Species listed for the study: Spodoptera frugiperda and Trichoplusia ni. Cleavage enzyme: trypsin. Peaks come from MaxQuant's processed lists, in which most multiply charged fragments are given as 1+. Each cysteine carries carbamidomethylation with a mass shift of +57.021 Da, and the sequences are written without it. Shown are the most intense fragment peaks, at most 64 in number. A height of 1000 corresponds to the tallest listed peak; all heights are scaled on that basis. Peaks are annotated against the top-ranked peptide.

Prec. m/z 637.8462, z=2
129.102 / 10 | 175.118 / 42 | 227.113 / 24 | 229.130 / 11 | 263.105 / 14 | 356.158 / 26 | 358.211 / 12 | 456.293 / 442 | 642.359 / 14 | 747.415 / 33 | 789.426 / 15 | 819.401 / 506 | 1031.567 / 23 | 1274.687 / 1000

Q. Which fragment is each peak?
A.
175.118 y1 +R
456.293 y4 +PIA
642.359 y6 +AD
789.426 y7 +F
819.401 b7
229.130 y2-NH3
227.113 b2-NH3
356.158 b3-NH3
1274.687 precursor

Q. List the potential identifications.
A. {"SRELFADPIAR": 0.99}

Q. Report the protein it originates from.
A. Phosphoglycerate kinase (LOC113494495, A0A7E5VK45, Trichoplusia ni), residues 318 to 328.

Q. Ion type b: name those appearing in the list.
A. b7.

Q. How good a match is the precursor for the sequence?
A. We calculate m/z 637.8462, so the error is 0.0 ppm.

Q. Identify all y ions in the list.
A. y1, y4, y6 and y7.